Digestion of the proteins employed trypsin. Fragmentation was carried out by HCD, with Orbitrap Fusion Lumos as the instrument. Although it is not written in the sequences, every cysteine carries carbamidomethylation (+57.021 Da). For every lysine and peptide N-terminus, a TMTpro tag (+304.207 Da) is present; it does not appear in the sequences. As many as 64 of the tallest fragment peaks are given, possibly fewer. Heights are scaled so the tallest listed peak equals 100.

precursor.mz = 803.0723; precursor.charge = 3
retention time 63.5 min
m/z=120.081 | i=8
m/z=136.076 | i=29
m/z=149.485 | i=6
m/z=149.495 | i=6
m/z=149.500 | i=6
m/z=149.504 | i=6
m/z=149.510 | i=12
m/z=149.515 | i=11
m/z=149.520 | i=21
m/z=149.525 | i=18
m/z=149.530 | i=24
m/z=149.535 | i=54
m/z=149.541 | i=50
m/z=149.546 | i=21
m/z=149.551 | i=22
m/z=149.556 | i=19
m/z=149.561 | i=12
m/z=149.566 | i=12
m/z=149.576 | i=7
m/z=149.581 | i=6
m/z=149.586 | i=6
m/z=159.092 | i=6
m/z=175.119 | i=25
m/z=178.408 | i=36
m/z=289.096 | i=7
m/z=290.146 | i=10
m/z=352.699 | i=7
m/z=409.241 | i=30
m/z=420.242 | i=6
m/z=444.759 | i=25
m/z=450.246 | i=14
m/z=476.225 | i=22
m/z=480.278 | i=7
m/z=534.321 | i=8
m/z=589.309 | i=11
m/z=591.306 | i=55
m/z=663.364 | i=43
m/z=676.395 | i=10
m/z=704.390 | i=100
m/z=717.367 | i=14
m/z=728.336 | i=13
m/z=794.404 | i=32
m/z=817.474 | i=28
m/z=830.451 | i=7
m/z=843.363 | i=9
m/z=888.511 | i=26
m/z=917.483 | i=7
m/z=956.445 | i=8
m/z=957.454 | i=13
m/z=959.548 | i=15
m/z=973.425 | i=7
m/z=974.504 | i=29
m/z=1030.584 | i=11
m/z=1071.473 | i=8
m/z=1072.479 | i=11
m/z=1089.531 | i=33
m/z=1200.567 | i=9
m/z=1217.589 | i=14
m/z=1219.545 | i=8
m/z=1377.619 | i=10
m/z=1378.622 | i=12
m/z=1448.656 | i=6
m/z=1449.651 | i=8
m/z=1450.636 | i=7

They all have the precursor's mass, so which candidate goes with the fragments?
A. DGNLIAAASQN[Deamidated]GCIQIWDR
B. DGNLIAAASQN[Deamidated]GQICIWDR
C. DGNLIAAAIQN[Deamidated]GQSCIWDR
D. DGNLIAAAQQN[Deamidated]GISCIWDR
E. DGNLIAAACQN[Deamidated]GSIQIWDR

E. Matches (b and y ions) = 15 for A, 13 for B, 13 for C, 13 for D and 19 for E.

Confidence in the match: confident
Annotation:
* 159.092 = imm(W)
* 175.119 = y1
* 289.096 = internal-CQ
* 290.146 = y2
* 420.242 = b1
* 476.225 = y3
* 589.309 = y4
* 591.306 = b3
* 676.395 = a4
* 704.390 = b4
* 717.367 = y5
* 817.474 = b5
* 830.451 = y6
* 888.511 = b6
* 917.483 = y7
* 957.454 = y17-NH3++
* 959.548 = b7
* 974.504 = y8
* 1030.584 = b8
* 1089.531 = y9
* 1200.567 = y10-NH3
* 1217.589 = y10
* 1377.619 = y11
* 1378.622 = y11 M+1
* 1448.656 = y12
* 1449.651 = y12 M+1